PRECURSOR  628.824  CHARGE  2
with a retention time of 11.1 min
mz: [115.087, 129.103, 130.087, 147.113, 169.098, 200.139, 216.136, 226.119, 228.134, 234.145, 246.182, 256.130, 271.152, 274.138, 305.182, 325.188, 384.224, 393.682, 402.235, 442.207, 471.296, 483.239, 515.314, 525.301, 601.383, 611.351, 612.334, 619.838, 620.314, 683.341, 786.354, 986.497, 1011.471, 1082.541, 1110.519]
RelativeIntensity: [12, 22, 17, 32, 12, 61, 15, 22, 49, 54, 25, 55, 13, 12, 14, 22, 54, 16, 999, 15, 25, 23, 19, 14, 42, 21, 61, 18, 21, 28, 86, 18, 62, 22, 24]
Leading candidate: NRPDTVCPQVK
Estimated confidence: 99%
Not ruled out: none found
PTMs: none | Theoretical neutral mass: 1255.6343 Da | Share of listed intensity explained: 24% | Cleavages seen: 7 of 10 | Neutral mass: 1255.633 Da
Fragment annotation:
mz,ion
129.103,y1-H2O
130.087,y1-NH3
147.113,y1
246.182,y2
271.152,b2
325.188,internal-PQV
393.682,b7²⁺
442.207,b8²⁺
471.296,y4
483.239,b4
620.314,precursor-NH3²⁺
683.341,b6
786.354,b7
986.497,y9
1011.471,b9
1082.541,a10
1110.519,b10

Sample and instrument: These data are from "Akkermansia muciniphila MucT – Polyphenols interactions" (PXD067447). Sample: Akkermansia muciniphila ATCC BAA-835. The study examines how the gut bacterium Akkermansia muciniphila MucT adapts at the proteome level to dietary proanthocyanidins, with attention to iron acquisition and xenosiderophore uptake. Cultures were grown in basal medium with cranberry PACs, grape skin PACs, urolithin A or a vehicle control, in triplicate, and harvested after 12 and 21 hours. Recorded for this sample: strain: MucT (ATCC BAA-835); material: cells; medium: basal medium; treatment: vehicle control; time: 21 h. Peptides were generated by digestion with trypsin. Data were collected with HCD fragmentation on Orbitrap Exploris 480.